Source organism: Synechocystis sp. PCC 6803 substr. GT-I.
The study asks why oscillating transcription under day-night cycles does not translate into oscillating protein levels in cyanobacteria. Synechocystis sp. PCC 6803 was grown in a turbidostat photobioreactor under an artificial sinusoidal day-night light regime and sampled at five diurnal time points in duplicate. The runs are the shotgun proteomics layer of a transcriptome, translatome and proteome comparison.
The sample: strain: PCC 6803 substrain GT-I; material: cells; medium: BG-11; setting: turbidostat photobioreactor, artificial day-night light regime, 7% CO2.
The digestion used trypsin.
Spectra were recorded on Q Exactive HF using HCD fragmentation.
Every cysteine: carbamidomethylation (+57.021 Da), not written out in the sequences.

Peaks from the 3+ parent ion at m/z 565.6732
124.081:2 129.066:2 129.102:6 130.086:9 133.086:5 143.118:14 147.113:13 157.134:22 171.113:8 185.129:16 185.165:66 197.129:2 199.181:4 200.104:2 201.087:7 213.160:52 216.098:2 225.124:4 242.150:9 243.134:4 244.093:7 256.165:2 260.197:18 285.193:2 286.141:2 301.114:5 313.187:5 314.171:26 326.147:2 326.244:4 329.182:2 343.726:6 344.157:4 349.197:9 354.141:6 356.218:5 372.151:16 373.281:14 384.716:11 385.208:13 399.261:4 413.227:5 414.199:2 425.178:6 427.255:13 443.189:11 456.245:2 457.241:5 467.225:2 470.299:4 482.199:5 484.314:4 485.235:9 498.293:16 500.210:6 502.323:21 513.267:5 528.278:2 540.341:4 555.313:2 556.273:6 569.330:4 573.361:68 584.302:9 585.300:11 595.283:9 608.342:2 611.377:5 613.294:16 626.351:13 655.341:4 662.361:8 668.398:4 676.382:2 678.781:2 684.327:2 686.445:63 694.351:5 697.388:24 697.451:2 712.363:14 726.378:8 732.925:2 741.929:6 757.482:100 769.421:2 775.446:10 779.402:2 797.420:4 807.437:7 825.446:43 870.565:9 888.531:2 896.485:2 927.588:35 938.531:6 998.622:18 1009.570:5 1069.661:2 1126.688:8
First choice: IVIN(+0.98)GAGAAGLAIAELLK
Estimated confidence: 0.95
Modified residues: deamidation on N4; Formula: C77H135N19O23; Calculated monoisotopic mass: 1693.9978 Da; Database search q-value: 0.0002; Organism: Synechocystis sp.; Residues whose order the peaks leave open: I1-V2, N4-G5
Annotated peaks:
internal GA	129.066
y1-H2O	129.102
y1-NH3	130.086
internal GL-CO	143.118
y1	147.113
internal LA-CO	157.134
internal GL	171.113
internal LA	185.129
a2	185.165
internal AGA	200.104
internal AE	201.087
b2	213.160
internal EL-H2O	225.124
internal AGL	242.150
internal EL	243.134
internal N(+0.98)GA	244.093
internal AIA	256.165
y2	260.197
internal IN(+0.98)G	286.141
internal N(+0.98)GAG	301.114
internal AAGL	313.187
internal IAE	314.171
b3	326.244
y6 2+	343.726
internal ELL	356.218
y3	373.281
internal VIN(+0.98)G	385.208
internal IAEL	427.255
a5	470.299
y4-H2O	484.314
b5	498.293
y4	502.323
b6	569.330
y5	573.361
b7-H2O	608.342
b7	626.351
y15-H2O 2+	676.382
y6	686.445
b8	697.388
y16-H2O 2+	732.925
y16 2+	741.929
y7	757.482
b10-H2O	807.437
b10	825.446
y8	870.565
y9	927.588
b11	938.531
y10	998.622
b12	1009.570
y11	1069.661
y12	1126.688